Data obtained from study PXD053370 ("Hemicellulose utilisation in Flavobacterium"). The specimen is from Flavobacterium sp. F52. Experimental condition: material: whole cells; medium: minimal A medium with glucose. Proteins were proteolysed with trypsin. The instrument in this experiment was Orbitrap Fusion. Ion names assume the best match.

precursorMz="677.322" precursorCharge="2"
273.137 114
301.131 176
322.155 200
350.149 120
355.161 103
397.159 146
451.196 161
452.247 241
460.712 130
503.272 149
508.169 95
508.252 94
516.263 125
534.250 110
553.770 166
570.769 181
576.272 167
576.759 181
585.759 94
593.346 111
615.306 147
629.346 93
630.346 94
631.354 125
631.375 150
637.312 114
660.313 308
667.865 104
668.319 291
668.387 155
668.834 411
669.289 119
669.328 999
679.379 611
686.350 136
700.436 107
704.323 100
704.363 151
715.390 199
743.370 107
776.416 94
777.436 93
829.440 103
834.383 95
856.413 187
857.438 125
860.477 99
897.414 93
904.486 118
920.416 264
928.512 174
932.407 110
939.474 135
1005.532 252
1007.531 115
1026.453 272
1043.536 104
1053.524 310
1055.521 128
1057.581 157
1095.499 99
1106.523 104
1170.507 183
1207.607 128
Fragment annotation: 516.263 [y4], 629.346 [y5 +I], 776.416 [y6 +F], 939.474 [y7 +Y], 1053.524 [y8 +N], 301.131 [b2 +HY], 397.159 [b3-H2O], 273.137 [a2], 668.319 [prec-H2O 2+]
Hits:
- HYNYFIFGHR (90%)
Theoretical neutral mass: 1352.6414 Da | Observed mass: 1352.629 Da | Stretches of unproven order: H1-Y2, F7-R10